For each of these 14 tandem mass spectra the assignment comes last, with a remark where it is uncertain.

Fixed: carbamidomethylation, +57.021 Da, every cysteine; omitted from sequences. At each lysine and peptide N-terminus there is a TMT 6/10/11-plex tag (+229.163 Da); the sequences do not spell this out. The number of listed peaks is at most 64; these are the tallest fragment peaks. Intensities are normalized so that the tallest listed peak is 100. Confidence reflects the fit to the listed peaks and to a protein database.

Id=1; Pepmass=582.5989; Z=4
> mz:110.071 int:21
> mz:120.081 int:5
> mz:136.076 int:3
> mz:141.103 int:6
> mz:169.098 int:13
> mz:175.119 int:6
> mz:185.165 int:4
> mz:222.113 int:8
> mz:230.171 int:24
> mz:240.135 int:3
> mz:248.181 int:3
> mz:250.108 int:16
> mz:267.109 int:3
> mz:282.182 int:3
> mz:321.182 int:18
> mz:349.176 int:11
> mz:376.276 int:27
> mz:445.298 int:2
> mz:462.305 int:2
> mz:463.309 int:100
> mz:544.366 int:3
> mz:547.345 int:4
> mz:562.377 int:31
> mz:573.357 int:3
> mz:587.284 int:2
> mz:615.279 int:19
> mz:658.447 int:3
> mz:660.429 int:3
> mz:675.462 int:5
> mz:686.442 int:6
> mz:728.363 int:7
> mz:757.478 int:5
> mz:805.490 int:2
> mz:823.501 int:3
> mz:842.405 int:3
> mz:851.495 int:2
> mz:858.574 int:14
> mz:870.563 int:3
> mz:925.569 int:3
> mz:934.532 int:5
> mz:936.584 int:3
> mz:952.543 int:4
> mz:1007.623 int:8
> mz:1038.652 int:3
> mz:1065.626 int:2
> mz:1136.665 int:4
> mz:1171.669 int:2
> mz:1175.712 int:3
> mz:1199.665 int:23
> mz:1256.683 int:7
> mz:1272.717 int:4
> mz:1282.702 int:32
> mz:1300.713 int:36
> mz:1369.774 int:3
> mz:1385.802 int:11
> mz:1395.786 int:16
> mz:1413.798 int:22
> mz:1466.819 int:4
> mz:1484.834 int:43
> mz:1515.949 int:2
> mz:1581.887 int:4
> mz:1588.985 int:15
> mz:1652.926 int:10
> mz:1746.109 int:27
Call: none found
Observed mass: 2326.366 Da

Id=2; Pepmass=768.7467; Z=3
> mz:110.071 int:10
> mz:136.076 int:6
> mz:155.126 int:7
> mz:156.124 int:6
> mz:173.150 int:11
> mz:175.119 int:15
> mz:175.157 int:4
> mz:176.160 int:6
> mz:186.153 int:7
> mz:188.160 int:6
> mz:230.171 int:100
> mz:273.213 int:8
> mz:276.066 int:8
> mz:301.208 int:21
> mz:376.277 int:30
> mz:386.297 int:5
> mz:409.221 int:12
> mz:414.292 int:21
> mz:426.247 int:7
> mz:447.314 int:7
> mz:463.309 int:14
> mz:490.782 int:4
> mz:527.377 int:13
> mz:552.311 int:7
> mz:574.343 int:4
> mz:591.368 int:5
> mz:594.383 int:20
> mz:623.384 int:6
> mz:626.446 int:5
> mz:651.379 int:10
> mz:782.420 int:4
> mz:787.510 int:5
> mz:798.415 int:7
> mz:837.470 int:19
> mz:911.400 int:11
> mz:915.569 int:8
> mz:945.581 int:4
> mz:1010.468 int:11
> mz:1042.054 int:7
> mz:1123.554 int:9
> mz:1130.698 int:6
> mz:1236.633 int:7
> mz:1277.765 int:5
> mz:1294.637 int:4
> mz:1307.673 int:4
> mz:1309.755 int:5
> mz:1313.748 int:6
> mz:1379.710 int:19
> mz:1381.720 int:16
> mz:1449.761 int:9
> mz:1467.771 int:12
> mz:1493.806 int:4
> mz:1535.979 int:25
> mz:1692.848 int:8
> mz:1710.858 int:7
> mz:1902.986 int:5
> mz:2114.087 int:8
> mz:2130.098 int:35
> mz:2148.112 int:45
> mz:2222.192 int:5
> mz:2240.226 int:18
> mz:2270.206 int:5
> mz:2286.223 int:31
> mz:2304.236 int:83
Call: unassigned
Observed mass: 2303.218 Da

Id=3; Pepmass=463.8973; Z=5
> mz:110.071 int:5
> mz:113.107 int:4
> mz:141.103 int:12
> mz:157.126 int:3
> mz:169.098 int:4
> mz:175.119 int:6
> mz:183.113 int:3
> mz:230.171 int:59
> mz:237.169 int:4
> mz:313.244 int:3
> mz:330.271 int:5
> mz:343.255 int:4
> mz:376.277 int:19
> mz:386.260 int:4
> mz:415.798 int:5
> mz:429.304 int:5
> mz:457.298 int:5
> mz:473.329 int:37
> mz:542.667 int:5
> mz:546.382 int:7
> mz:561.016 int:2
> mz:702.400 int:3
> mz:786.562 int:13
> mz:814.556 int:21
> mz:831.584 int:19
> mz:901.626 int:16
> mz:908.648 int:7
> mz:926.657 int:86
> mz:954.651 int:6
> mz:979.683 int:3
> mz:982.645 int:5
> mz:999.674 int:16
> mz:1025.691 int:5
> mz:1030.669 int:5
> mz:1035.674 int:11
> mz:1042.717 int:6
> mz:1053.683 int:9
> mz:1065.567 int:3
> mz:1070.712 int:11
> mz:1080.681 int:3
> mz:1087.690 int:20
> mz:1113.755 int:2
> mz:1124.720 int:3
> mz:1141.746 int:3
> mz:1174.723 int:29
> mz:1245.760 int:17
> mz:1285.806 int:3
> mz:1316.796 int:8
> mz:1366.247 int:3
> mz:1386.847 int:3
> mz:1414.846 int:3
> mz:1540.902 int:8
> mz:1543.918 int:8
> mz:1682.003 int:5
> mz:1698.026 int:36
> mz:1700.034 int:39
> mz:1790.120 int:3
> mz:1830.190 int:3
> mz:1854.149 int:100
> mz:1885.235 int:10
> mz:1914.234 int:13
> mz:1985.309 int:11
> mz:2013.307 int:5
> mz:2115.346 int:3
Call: unknown
Observed mass: 2314.450 Da

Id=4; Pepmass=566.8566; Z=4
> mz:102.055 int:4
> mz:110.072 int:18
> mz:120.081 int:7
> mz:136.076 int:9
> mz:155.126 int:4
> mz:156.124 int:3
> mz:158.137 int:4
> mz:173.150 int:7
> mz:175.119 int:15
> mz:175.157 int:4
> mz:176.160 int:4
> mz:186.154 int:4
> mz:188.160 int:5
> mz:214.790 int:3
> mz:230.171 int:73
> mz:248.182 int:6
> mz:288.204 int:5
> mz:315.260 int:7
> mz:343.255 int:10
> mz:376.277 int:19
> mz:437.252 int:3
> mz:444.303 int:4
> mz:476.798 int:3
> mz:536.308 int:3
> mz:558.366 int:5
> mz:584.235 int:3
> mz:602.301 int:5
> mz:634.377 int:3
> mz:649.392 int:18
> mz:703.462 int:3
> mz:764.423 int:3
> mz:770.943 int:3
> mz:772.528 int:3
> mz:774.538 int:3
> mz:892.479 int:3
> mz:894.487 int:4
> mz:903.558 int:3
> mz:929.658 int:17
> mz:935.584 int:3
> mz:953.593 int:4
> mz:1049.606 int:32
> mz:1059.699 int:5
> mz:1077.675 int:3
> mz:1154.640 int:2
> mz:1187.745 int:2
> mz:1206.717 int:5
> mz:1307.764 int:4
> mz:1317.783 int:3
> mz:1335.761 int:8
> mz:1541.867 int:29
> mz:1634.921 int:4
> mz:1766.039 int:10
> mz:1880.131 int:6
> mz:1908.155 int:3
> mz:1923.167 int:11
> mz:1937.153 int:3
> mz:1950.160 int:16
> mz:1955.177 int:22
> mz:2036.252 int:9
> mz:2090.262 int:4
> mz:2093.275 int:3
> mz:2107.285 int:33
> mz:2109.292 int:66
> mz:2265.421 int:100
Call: no confident match
Observed mass: 2263.397 Da

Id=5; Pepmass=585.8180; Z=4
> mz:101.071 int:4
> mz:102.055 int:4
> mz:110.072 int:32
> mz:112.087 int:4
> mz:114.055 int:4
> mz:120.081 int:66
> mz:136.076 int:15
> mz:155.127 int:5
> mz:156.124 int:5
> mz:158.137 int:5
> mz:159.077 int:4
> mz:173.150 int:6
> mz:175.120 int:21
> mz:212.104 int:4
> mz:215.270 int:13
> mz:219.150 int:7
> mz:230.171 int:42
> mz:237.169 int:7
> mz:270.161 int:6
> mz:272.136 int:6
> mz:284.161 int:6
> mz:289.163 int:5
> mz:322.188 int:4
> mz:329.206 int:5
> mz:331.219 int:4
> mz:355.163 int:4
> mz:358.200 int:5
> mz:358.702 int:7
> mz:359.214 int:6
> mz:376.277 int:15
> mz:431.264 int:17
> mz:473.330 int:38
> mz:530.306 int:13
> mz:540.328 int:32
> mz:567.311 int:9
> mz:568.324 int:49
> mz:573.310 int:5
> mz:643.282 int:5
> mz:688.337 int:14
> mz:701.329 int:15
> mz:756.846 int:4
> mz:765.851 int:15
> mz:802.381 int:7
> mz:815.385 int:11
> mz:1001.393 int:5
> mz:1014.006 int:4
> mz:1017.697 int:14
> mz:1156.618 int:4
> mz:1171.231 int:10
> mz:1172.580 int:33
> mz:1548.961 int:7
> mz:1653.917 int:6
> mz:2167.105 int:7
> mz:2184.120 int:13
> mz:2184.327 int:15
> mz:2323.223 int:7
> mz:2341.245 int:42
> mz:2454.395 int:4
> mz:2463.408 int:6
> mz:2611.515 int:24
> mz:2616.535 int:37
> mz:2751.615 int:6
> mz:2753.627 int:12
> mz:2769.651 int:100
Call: EVDDNYNEDQKKR
Assignment confidence: 60%
Other candidates: nothing close
Observed mass: 2339.243 Da
Assigned peaks:
* 230.171 = intact tag
* 175.120 = y_1
* 136.076 = imm(Y)
* 1017.697 = y_4
* 688.337 = b_4
* 802.381 = b_5
* 359.214 = b_1
* 573.310 = b_3
* 101.071 = imm(Q)
* 331.219 = a_1
* 102.055 = imm(E)
* 112.087 = imm(R-NH3)

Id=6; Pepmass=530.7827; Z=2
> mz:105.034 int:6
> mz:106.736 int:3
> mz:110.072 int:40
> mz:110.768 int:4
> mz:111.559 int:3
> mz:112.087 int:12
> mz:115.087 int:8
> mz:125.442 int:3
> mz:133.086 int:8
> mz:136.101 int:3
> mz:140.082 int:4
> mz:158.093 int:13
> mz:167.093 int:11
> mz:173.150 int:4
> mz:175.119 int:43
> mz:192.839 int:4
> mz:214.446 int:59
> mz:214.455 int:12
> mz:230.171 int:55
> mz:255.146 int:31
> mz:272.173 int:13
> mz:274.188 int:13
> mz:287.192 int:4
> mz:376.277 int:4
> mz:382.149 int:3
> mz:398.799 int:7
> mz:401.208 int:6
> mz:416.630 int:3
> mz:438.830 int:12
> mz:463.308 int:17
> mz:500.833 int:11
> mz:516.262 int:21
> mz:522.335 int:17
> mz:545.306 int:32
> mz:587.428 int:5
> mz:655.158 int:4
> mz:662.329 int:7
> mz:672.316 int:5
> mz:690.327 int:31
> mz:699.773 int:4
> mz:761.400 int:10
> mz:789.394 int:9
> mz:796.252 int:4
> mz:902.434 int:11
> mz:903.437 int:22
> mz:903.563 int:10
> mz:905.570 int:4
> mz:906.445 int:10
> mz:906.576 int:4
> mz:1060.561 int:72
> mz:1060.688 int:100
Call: GNDSSVPR
Assignment confidence: 70%
Other candidates: nothing close
Observed mass: 1059.551 Da
Assigned peaks:
* 1060.561 = p
* 230.171 = intact tag
* 175.119 = y_1
* 545.306 = y_5
* 690.327 = b_5
* 255.146 = y_2-NH3
* 516.262 = b_3
* 272.173 = y_2
* 158.093 = y_1-NH3
* 112.087 = imm(R-NH3)
* 761.400 = a_6
* 789.394 = b_6
* 662.329 = a_5
* 672.316 = b_5-H2O
* 287.192 = b_1

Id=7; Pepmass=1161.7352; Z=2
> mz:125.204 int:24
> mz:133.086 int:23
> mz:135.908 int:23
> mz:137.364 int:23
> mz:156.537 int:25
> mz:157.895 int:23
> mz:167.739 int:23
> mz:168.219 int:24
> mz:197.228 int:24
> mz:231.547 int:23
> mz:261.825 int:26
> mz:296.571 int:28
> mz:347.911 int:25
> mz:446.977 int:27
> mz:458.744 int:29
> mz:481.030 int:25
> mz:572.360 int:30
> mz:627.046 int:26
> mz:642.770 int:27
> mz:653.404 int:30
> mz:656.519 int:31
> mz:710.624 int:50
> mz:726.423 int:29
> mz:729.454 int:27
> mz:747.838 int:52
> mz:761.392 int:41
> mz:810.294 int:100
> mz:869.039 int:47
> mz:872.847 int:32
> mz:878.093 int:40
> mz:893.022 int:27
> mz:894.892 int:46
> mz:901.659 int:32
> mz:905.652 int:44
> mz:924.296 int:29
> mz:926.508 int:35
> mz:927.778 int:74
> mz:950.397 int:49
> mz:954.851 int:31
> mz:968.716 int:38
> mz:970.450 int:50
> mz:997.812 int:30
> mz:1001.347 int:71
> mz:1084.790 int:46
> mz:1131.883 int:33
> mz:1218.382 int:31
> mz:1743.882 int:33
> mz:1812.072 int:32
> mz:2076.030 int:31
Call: LKTLLKNDHIQVGR
Assignment confidence: 60%
Other candidates: nothing close
Observed mass: 2321.456 Da
Assigned peaks:
* 572.360 = y_5

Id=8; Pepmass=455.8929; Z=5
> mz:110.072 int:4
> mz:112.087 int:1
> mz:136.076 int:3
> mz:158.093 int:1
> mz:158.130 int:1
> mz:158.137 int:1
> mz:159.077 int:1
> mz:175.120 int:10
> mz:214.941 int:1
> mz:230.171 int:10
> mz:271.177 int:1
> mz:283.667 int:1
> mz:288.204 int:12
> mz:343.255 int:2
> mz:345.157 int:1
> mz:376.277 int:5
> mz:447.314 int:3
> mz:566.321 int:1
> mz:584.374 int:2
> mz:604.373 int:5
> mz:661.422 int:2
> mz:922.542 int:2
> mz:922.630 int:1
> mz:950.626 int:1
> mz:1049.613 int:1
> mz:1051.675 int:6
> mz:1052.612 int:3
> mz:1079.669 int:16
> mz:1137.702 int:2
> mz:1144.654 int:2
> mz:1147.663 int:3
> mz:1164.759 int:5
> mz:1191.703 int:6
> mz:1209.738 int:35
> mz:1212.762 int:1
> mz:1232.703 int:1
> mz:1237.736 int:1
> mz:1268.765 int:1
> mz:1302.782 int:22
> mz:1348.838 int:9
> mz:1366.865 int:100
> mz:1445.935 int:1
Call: none found
Observed mass: 2274.428 Da

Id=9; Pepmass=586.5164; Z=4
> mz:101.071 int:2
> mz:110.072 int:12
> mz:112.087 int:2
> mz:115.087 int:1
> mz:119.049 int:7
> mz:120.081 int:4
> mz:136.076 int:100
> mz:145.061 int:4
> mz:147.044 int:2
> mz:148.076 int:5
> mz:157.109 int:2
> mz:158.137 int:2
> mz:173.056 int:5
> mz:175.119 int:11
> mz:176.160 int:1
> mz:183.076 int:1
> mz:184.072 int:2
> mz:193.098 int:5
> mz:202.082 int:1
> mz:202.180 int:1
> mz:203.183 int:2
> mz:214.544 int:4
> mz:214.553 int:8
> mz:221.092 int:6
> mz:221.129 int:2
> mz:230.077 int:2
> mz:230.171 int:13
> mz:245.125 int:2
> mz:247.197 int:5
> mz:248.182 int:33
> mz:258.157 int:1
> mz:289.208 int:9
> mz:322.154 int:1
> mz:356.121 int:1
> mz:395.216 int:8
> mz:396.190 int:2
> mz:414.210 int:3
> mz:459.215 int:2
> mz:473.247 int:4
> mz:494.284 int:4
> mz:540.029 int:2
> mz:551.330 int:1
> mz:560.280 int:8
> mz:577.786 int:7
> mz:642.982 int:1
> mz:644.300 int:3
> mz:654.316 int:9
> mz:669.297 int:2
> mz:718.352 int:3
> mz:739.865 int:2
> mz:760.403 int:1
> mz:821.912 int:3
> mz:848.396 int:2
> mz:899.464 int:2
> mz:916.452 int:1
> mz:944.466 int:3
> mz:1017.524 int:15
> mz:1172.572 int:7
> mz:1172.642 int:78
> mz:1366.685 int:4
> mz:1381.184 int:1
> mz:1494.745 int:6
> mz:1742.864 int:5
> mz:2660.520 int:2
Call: none found
Observed mass: 2342.036 Da

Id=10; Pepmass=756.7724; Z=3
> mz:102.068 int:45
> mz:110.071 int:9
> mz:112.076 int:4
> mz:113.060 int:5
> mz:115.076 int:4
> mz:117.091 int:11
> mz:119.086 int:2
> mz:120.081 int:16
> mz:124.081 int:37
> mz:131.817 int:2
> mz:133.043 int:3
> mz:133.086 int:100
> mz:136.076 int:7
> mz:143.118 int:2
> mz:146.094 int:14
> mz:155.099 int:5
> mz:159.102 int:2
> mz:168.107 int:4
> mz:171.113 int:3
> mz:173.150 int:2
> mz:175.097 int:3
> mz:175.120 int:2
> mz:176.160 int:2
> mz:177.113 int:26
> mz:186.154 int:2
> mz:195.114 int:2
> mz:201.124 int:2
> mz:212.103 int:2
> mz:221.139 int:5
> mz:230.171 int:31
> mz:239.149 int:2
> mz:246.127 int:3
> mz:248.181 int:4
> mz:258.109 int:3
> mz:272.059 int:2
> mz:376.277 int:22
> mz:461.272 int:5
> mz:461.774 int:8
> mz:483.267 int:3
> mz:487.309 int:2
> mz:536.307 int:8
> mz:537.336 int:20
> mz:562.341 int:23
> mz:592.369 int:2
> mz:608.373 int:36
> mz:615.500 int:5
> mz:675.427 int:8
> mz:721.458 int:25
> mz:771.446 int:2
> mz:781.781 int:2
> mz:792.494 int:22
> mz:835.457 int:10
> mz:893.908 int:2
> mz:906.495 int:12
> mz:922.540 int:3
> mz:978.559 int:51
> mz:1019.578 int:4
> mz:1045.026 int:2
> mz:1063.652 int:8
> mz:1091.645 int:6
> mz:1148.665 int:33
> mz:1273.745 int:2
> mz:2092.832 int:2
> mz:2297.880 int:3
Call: unidentified
Observed mass: 2267.295 Da

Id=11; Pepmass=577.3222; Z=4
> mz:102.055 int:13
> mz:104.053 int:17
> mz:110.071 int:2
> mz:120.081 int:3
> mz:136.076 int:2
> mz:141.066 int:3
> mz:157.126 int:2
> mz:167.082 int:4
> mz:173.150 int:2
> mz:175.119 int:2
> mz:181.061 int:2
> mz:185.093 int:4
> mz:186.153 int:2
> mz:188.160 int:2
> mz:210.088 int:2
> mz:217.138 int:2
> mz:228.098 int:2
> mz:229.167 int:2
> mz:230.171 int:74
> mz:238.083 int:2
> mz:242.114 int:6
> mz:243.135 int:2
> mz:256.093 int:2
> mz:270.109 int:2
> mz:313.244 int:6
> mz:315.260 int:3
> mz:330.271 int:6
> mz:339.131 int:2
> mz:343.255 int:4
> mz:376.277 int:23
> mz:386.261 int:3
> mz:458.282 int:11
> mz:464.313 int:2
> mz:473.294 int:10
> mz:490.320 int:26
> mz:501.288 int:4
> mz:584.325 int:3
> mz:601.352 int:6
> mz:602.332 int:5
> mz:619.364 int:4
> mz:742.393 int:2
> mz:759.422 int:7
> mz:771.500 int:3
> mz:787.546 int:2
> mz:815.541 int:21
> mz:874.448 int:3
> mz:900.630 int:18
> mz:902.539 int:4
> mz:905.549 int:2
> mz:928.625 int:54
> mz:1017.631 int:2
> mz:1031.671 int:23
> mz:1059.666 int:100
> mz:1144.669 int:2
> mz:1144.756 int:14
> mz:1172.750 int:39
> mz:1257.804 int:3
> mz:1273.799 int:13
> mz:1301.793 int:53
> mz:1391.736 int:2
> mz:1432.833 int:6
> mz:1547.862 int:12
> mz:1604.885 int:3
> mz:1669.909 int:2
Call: no reliable match
Observed mass: 2305.260 Da

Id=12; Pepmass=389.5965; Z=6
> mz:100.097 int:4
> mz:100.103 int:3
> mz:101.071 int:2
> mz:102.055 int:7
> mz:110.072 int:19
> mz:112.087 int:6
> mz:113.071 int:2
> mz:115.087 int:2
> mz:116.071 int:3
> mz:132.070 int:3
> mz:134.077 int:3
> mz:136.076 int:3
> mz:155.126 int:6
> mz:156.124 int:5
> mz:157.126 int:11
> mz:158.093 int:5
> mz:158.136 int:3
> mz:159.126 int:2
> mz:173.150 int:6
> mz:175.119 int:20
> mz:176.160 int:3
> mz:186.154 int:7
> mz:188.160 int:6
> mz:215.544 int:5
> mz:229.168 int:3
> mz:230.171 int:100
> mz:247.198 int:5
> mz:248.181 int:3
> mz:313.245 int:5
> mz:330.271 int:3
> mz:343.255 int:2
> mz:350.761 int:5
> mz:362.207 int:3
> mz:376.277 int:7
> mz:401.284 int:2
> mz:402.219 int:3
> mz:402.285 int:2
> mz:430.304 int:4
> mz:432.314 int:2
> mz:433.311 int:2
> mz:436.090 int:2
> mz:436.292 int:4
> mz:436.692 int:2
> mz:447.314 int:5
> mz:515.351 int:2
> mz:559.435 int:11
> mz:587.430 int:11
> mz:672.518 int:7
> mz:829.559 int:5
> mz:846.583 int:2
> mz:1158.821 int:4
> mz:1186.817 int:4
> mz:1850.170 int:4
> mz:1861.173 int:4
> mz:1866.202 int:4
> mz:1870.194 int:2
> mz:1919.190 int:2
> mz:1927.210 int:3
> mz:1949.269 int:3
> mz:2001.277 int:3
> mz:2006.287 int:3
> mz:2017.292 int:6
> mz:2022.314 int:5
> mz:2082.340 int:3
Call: unknown
Observed mass: 2331.535 Da

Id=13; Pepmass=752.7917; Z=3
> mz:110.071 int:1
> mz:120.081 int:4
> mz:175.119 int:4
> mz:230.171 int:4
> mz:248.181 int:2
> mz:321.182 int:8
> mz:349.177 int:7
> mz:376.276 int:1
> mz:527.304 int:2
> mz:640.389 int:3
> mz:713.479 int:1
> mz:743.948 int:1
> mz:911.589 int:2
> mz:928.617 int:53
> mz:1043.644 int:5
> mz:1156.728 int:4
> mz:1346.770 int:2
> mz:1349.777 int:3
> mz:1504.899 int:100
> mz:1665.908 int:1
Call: none found
Observed mass: 2255.353 Da

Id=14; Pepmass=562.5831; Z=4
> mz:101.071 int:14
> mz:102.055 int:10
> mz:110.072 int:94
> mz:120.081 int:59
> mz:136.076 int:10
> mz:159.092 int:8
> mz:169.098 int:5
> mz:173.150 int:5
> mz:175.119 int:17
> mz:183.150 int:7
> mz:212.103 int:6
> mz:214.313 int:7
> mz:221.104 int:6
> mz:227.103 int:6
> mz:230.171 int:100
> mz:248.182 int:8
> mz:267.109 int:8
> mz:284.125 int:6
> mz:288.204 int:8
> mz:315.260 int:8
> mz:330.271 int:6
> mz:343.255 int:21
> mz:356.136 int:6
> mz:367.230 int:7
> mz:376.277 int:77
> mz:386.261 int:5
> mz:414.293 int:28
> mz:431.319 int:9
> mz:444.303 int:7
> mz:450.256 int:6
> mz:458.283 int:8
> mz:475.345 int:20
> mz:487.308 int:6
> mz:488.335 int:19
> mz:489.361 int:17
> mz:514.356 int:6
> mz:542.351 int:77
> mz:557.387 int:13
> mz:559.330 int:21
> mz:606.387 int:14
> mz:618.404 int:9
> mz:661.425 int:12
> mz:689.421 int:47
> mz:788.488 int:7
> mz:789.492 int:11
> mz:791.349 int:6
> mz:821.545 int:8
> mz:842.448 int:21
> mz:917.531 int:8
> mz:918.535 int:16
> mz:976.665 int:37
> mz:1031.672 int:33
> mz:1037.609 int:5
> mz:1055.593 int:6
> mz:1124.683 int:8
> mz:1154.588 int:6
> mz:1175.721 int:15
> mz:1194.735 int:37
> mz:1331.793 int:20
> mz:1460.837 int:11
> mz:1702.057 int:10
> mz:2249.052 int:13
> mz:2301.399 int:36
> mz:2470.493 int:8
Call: not identified
Observed mass: 2246.303 Da

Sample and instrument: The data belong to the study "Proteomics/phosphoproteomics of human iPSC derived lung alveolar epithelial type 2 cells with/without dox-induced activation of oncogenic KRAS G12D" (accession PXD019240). Sample origin: Homo sapiens. Proteolytic enzyme: trypsin. The mass spectrometer was Q Exactive HF-X. Processing: isotope clusters collapsed and converted to charge 1; other peaks left as measured.